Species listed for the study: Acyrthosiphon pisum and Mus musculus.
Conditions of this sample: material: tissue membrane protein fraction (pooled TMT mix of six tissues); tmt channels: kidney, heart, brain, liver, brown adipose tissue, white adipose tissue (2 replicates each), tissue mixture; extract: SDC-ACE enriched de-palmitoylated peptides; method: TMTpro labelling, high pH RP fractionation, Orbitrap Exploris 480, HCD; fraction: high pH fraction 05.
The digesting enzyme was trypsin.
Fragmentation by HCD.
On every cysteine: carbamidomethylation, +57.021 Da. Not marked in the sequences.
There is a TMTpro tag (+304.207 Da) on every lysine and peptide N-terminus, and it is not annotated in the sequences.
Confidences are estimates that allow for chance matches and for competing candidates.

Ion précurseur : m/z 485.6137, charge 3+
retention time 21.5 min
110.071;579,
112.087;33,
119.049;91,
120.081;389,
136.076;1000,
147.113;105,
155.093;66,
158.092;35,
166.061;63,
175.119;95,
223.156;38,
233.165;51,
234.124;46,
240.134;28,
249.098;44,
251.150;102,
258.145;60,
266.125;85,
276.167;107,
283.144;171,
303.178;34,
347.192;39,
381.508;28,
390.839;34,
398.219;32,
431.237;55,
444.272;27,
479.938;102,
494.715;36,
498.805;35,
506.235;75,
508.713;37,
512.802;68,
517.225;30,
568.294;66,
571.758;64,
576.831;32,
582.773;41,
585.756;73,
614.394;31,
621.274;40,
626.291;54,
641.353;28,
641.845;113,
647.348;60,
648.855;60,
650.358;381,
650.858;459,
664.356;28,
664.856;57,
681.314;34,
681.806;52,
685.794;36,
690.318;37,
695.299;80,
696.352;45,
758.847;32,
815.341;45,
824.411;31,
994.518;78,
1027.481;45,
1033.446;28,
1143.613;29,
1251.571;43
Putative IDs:
  RGLQQHQAGR | high
Chemical formula: C54[13C]7H104N22[15N]2O17
Monoisotopic mass: 1453.8187 Da
Precursor error: +0.4 ppm
Matched intensity: 22%
Backbone bonds with an ion: 7 of 9
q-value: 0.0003
From protein: Mitochondrial inner membrane protein Mpv17 (Mpv17, P19258)
Protein's organism: Mus musculus
Residues whose order the peaks leave open: G2-L3, A8-G9
Interpreted peaks:
ion	m/z
y1	175.12
y3	303.18
y4	431.24
y5	568.29
y6	696.35
y7	824.41
y9	994.52
b5 2+	444.27
b6 2+	512.80
b7 2+	576.83
y1-NH3	158.09
b3-NH3	614.39
precursor-NH3 3+	479.94
H immonium	110.07
R-NH3 immonium	112.09